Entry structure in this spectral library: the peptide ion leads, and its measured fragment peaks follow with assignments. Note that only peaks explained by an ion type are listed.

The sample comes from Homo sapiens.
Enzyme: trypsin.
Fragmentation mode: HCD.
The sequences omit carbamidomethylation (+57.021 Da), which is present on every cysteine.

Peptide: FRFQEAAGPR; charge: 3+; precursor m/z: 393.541
```
mz=102.055 int=8 imm. E
mz=120.081 int=47 imm. F
mz=175.119 int=8 y(1)
mz=272.171 int=10 y(2)
mz=276.134 int=6 FQ internal
mz=287.150 int=22 b(2)-NH3
mz=304.176 int=9 b(2)
mz=329.193 int=52 y(3)
mz=354.675 int=6 b(5)^2+
mz=400.230 int=100 y(4)
mz=451.244 int=6 b(3)
mz=471.267 int=45 y(5)
mz=562.277 int=6 b(4)-NH3
mz=579.304 int=30 b(4)
mz=582.298 int=6 y(6)-H2O
mz=600.310 int=19 y(6)
mz=691.319 int=6 b(5)-NH3
mz=708.345 int=33 b(5)
mz=762.355 int=5 b(6)-NH3
```
Confidence: 99%

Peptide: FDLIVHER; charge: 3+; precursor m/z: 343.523
```
mz=110.072 int=2 imm. H
mz=120.081 int=100 imm. F
mz=175.119 int=7 y(1)
mz=185.165 int=3 IV-CO internal
mz=199.181 int=8 LI-CO internal
mz=201.124 int=20 DL-CO internal
mz=213.160 int=1 IV internal
mz=221.114 int=6 y(3)^2+
mz=227.176 int=4 LI internal
mz=229.118 int=15 DL internal
mz=235.108 int=5 a(2)
mz=237.135 int=1 VH internal
mz=263.103 int=3 b(2)
mz=270.648 int=6 y(4)^2+
mz=304.161 int=5 y(2)
mz=327.190 int=6 y(5)^2+
mz=376.187 int=1 b(3)
mz=383.732 int=6 y(6)^2+
mz=424.193 int=1 y(3)-NH3
mz=432.240 int=2 y(7)-H2O^2+
mz=441.221 int=20 y(3)
mz=441.246 int=8 y(7)^2+
mz=523.263 int=1 y(4)-NH3
mz=540.290 int=43 y(4)
mz=653.374 int=19 y(5)
```
Confidence: 99%

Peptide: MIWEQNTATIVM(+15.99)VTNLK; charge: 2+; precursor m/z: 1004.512
```
mz=147.112 int=5 y(1)
mz=159.092 int=46 imm. W
mz=217.137 int=17 a(2)
mz=245.131 int=31 b(2)
mz=260.197 int=11 y(2)
mz=316.129 int=30 WE internal
mz=374.238 int=36 y(3)
mz=431.211 int=35 b(3)
mz=444.189 int=31 WEQ internal
mz=475.286 int=71 y(4)
mz=532.262 int=8 a(4)
mz=560.255 int=58 b(4)
mz=574.355 int=30 y(5)
mz=657.393 int=7 y(6)-CH4SO
mz=688.312 int=29 b(5)
mz=721.390 int=82 y(6)
mz=802.348 int=34 b(6)
mz=820.460 int=96 y(7)
mz=873.442 int=19 y(15)-H2O^2+
mz=873.942 int=55 y(15)-NH3^2+
mz=882.452 int=74 y(15)^2+
mz=886.377 int=11 b(7)-NH3
mz=903.404 int=30 b(7)
mz=933.536 int=59 y(8)
mz=956.426 int=9 b(8)-H2O
mz=957.420 int=19 b(8)-NH3
mz=972.510 int=23 parent-CH4SO^2+
mz=974.432 int=30 b(8)
mz=995.508 int=45 parent-H2O^2+
mz=996.004 int=100 parent-NH3^2+
mz=1034.589 int=88 y(9)
mz=1057.488 int=11 b(9)-H2O
mz=1075.490 int=11 b(9)
mz=1105.622 int=76 y(10)
mz=1170.556 int=19 b(10)-H2O
mz=1206.672 int=54 y(11)
mz=1287.639 int=10 b(11)
mz=1288.641 int=10 b(11) M+1
mz=1303.681 int=9 y(12)-NH3
mz=1320.724 int=60 y(12)
mz=1431.751 int=10 y(13)-NH3
mz=1448.774 int=41 y(13)
mz=1577.817 int=29 y(14)
```
Confidence: 99%